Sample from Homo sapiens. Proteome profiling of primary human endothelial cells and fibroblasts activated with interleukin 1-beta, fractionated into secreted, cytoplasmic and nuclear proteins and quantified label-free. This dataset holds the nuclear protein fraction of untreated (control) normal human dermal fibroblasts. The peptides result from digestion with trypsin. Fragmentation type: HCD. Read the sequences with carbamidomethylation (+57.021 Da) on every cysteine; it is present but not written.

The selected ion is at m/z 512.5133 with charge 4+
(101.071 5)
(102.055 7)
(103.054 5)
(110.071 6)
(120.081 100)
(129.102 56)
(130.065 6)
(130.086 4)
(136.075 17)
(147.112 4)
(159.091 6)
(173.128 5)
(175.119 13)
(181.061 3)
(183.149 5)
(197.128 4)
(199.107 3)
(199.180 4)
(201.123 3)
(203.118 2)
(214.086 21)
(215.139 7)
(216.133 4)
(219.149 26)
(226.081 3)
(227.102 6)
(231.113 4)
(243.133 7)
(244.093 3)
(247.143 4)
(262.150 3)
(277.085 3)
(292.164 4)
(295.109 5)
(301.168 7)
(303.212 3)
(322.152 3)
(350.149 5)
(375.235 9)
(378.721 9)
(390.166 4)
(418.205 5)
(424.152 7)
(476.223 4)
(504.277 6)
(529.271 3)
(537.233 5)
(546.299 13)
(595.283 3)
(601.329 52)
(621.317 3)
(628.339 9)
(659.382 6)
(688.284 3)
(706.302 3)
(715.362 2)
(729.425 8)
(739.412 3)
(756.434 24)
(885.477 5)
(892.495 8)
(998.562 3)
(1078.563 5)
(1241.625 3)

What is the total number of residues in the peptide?
The peptide is 16 residues long.

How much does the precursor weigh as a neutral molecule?
2046.024 Da, the result of (m/z minus 1.00728) times 4.

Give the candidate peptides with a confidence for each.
{"FVQDTSKYWYKPEISR": "confident, 99%"}

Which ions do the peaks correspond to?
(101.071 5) immonium Q
(102.055 7) immonium E
(103.054 5) ?
(110.071 6) ?
(120.081 100) immonium F
(129.102 56) ?
(130.065 6) ?
(130.086 4) ?
(136.075 17) immonium Y
(147.112 4) ?
(159.091 6) immonium W
(173.128 5) IS-CO internal
(175.119 13) y_1
(181.061 3) ?
(183.149 5) ?
(197.128 4) ?
(199.107 3) PE-CO internal
(199.180 4) ?
(201.123 3) IS internal
(203.118 2) ?
(214.086 21) ?
(215.139 7) EI-CO internal
(216.133 4) SK internal
(219.149 26) a_2
(226.081 3) ?
(227.102 6) PE internal
(231.113 4) ?
(243.133 7) EI internal
(244.093 3) QD internal
(247.143 4) b_2
(262.150 3) y_2
(277.085 3) ?
(292.164 4) y_5-H2O²⁺
(295.109 5) ?
(301.168 7) y_5²⁺
(303.212 3) ?
(322.152 3) YW-CO internal
(350.149 5) YW internal
(375.235 9) y_3
(378.721 9) ?
(390.166 4) ?
(418.205 5) ?
(424.152 7) ?
(476.223 4) ?
(504.277 6) y_4
(529.271 3) ?
(537.233 5) ?
(546.299 13) ?
(595.283 3) ?
(601.329 52) y_5
(621.317 3) y_9²⁺
(628.339 9) ?
(659.382 6) ?
(688.284 3) ?
(706.302 3) ?
(715.362 2) ?
(729.425 8) y_6
(739.412 3) ?
(756.434 24) ?
(885.477 5) ?
(892.495 8) y_7
(998.562 3) ?
(1078.563 5) y_8
(1241.625 3) y_9
Apparently also in the isolation window: FM(ox)ELLEPLNERK (3+, m/z 512.27): 147.112 y_1 | 295.109 b_2 | 303.212 y_2 | 424.152 b_3 | 537.233 b_4 | 546.299 y_4 | 659.382 y_5 | 756.434 y_6 | 885.477 y_7 | 998.562 y_8